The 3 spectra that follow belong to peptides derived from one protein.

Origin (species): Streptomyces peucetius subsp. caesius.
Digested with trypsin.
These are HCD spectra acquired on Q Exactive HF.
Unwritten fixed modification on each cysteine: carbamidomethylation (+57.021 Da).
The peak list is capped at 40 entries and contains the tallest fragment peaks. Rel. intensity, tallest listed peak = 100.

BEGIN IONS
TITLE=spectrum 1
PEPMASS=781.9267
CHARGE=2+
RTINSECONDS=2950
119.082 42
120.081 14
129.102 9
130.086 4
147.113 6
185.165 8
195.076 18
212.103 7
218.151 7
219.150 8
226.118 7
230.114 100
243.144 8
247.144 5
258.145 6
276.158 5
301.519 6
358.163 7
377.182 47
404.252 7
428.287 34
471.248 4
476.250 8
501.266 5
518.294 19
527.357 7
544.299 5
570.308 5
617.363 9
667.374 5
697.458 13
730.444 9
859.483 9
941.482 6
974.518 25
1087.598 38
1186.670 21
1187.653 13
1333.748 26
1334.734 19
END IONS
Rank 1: TQFVLDELVNKEK
Match confidence: 99%
Matched peaks: 120.081 Imm-F; 129.102 y1-H2O; 130.086 y1-NH3; 147.113 y1; 212.103 b2-H2O; 219.150 FV-CO internal; 230.114 b2; 243.144 NK internal; 247.144 FV internal; 258.145 y2-H2O; 276.158 y2; 358.163 LDE internal; 377.182 b3; 404.252 y3; 471.248 LDEL internal; 476.250 b4; 501.266 y4-NH3; 518.294 y4; 544.299 y9²⁺; 617.363 y5; 667.374 y11²⁺; 730.444 y6; 859.483 y7; 974.518 y8; 1087.598 y9; 1186.670 y10; 1333.748 y11

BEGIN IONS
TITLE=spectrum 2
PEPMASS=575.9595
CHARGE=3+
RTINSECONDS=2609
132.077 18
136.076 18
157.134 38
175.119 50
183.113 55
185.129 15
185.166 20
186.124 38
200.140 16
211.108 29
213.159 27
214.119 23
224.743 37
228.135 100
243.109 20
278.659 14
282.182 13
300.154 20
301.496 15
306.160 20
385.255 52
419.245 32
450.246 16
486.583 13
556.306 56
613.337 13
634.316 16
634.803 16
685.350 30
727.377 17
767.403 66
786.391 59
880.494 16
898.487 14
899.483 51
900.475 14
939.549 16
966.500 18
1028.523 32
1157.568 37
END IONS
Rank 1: LNVNQEELTEHLMR
Match confidence: 99%
Matched peaks: 175.119 y1; 186.124 NV-CO internal; 200.140 a2; 211.108 b2-NH3; 214.119 NV internal; 228.135 b2; 243.109 NQ internal; 278.659 y4²⁺; 306.160 y2; 419.245 y3; 450.246 y7²⁺; 556.306 y4; 634.316 y10-H2O²⁺; 634.803 y10-NH3²⁺; 685.350 y5; 786.391 y6; 899.483 y7; 1028.523 y8; 1157.568 y9

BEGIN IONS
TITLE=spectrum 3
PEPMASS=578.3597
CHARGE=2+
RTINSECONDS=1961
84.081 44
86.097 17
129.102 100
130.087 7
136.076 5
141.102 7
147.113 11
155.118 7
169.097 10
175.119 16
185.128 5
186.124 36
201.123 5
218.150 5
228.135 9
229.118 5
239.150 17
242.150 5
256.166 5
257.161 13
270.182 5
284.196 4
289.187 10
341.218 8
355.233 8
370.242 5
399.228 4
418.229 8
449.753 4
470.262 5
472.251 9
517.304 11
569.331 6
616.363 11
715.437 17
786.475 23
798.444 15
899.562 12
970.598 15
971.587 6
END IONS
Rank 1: GKALAVVVEAAK
Match confidence: 99%
Matched peaks: 84.081 Imm-K-NH3; 86.097 Imm-L/I; 129.102 y1-H2O; 130.087 y1-NH3; 147.113 y1; 169.097 b2-NH3; 185.128 AL internal; 186.124 b2; 201.123 y2-NH3; 218.150 y2; 229.118 VE internal; 239.150 b3-H2O; 256.166 ALA internal; 257.161 b3; 270.182 AVV internal; 284.196 LAV internal; 289.187 y3; 355.233 ALAV internal; 370.242 b4; 399.228 VVEA internal; 418.229 y4; 517.304 y5; 616.363 y6; 715.437 y7; 786.475 y8; 899.562 y9; 970.598 y10

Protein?
Trigger factor (tig, A0ABY6I559).

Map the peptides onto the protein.
TQFVLDELVNKEK (354-366), LNVNQEELTEHLMR (367-380), GKALAVVVEAAK (412-423).

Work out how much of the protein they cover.
39 of 462 residues, which is 8%.